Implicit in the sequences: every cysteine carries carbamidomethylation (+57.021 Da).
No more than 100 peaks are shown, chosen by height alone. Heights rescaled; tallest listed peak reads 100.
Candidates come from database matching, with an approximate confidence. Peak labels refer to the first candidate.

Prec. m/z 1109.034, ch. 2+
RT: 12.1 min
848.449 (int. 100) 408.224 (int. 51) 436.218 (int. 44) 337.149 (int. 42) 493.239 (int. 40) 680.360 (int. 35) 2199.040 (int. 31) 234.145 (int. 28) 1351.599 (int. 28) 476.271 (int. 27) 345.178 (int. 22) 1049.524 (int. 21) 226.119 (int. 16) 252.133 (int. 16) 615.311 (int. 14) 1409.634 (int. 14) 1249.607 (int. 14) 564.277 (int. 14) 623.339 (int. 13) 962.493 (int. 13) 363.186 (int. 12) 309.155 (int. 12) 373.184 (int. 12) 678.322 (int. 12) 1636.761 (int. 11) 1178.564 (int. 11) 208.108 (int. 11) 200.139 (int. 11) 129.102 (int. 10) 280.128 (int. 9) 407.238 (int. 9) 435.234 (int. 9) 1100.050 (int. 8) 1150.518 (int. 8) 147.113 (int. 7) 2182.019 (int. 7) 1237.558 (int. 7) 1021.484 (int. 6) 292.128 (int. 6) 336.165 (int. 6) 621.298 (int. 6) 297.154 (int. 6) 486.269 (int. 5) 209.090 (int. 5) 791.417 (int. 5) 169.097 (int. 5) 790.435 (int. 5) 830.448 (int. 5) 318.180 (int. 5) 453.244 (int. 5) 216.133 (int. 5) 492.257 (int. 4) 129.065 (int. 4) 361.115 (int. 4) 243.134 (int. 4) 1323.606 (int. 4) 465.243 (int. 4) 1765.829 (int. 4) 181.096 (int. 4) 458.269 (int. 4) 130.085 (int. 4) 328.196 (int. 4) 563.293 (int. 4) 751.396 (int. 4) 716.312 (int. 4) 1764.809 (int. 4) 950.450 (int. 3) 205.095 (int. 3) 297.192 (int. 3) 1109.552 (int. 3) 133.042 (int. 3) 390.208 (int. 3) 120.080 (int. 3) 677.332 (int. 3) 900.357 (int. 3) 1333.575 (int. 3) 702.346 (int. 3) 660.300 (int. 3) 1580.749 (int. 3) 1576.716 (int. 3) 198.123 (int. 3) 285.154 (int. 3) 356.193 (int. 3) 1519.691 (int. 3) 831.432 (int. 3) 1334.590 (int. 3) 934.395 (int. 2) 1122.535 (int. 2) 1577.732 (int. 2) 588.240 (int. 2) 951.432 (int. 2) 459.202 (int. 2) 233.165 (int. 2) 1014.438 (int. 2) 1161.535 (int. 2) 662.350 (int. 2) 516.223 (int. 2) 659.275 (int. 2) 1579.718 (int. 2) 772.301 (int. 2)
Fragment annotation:
147.113	y1
234.145	y2
363.186	y3
476.271	y4
623.339	y5
680.360	y6
751.396	y7
848.449	y8
962.493	y9
1049.524	y10
1178.564	y11
1249.607	y12
1409.634	y13
1636.761	y16
1764.809	y18
226.119	b2
297.154	b3
453.244	b5
129.102	y1-H2O
130.085	y1-NH3
216.133	y2-H2O
345.178	y3-H2O
662.350	y6-H2O
1161.535	y11-NH3
208.108	b2-H2O
209.090	b2-NH3
280.128	b3-NH3
336.165	b4-H2O
337.149	b4-NH3
435.234	b5-H2O
436.218	b5-NH3
492.257	b6-H2O
493.239	b6-NH3
563.293	b7-H2O
564.277	b7-NH3
621.298	b8-NH3
677.332	b9-H2O
678.322	b9-NH3
950.450	b11-H2O
951.432	b11-NH3
1021.484	b12-H2O
1237.558	b14-H2O
1351.599	b15-H2O
1519.691	b17-H2O
1576.716	b18-H2O
198.123	a2
129.065	internal AG
169.097	internal PA
205.095	internal GF
243.134	internal LE
285.154	internal AGVG
318.180	internal GFL
361.115	internal CAE
373.184	internal PAGF
486.269	internal PAGFL
615.311	internal PAGFLE
120.080	immonium F
133.042	immonium C(cam)
1577.732	b18-H2O M+1
Likeliest peptide: QPAGVGAGGLCAESNPAGFLESK
Est. probability: 99%
Also possible: -
Molecular formula: C94H149N27O33S
Monoisotopic mass: 2216.0532 Da
Intensity explained: 74%
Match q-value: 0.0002

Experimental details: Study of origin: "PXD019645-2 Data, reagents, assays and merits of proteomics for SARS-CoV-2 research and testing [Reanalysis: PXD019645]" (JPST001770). The protease here was trypsin. The instrument in this experiment was Orbitrap Fusion Lumos.